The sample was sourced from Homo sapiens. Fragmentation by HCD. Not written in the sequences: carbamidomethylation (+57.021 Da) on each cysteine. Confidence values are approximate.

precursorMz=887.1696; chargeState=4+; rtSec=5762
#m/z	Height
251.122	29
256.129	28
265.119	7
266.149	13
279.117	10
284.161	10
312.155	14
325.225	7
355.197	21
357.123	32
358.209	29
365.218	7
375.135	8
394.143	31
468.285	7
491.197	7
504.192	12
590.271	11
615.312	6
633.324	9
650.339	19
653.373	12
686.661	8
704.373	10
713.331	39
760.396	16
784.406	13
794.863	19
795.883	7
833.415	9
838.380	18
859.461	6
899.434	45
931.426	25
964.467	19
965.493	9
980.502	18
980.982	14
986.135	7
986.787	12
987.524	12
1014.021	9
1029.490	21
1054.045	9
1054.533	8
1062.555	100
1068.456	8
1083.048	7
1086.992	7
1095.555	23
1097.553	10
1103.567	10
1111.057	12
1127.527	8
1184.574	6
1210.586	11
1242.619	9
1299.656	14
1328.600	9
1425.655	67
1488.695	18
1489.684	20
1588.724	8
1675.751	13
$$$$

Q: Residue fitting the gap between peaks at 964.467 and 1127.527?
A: The residue matching the gap of 163.060 is tyrosine (Y), residue mass 163.063.

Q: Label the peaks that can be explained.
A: 1425.655 -> y12, 713.331 -> y12++, 394.143 -> b3, 358.209 -> y3, 251.122 -> a2, 931.426 -> y16++, 1029.490 -> y18++, 794.863 -> y13++, 964.467 -> y8, 838.380 -> y14++, 1488.695 -> b13, 312.155 -> int(DPV), 1675.751 -> y14, 266.149 -> int(PVS-H2O), 590.271 -> b5, 704.373 -> y6, 279.117 -> b2, 284.161 -> int(PVS), 633.324 -> int(PVSVSY), 833.415 -> y7, 1328.600 -> y11, 1242.619 -> b11, 686.661 -> y18+++, 1588.724 -> y13, 1127.527 -> y9, 986.135 -> y26+++, 325.225 -> int(PVK), 491.197 -> b4, 1086.992 -> y19++

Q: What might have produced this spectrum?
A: MFDPVPVKQEAMDPVSVSYPSNYMESMKPNK (0.99)

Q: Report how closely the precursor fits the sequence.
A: We calculate m/z 887.1669, so the error is +3.0 ppm.

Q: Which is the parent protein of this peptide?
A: Krueppel-like factor 3 (KLF3, P57682), residues 3 to 33.

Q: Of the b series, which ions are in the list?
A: b2, b3, b4, b5, b11 and b13.

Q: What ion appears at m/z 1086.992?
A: m/z 1086.992 corresponds to y19++, i.e. the last 19 residues (DPVSVSYPSNYMESMKPNK), charge 2+.